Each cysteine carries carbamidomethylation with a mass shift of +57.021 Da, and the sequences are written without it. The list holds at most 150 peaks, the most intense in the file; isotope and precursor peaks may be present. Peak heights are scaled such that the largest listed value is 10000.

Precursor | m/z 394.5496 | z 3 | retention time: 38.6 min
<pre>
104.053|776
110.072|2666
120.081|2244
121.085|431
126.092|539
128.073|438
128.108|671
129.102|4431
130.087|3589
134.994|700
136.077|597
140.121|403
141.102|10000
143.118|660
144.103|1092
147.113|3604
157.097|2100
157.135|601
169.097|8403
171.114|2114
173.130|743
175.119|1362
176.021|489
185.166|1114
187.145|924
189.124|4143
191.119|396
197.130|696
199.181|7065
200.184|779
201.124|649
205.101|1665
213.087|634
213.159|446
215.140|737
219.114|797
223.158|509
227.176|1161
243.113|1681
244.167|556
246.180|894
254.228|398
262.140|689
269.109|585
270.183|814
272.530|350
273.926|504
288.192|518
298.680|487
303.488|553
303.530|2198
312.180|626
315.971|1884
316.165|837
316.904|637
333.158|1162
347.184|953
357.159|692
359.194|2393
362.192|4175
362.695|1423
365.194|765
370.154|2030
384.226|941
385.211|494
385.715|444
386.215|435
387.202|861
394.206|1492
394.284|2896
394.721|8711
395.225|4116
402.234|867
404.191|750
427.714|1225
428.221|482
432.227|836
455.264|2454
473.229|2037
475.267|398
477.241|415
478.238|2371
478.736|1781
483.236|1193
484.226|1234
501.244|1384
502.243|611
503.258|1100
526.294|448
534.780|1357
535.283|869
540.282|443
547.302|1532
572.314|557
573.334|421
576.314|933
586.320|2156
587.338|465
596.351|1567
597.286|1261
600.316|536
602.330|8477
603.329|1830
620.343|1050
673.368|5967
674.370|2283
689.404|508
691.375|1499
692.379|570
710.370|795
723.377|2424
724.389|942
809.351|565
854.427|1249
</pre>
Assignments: y1 +K at 147.113, y2 +D at 262.140, y3 +P at 359.194, y5 +IN at 586.320, y6 +H at 723.377, y6(2+) at 362.192, y7 +M at 854.427, y7(2+) at 427.714, y8(2+) +T at 478.238, y9(2+) +I at 534.780, b2 +II at 227.176, y1-18 at 129.102, y1-17 at 130.087, a2 at 199.181, HIN internal at 365.194, TMH internal at 370.154, ITMH internal at 483.236, immonium M at 104.053, immonium H at 110.072, a2 iso1 at 200.184, y6(2+) iso1 at 362.695, y8(2+) iso1 at 478.736, y9(2+) iso1 at 535.283
Assignment: IITMHINPDK
Probability: 0.99
Modifications: none | Error: -0.4 ppm | Backbone bonds with an ion: 8 of 9 | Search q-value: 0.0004 | Protein: Polyribonucleotide nucleotidyltransferase (pnp, A0ABT6TIN8) | Location: 554-563 | Measured neutral mass: 1180.627 Da

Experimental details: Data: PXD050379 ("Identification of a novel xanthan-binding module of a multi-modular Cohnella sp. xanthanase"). The biological source of the sample is Cohnella sp. Sample details: strain: 56 VKM B-36720; genome: JAZDQE000000000; material: culture supernatant (secretome); extract: in-gel tryptic digest. Protein digestion was performed with trypsin. The instrument in this experiment was Q Exactive HF; ions were fragmented by HCD.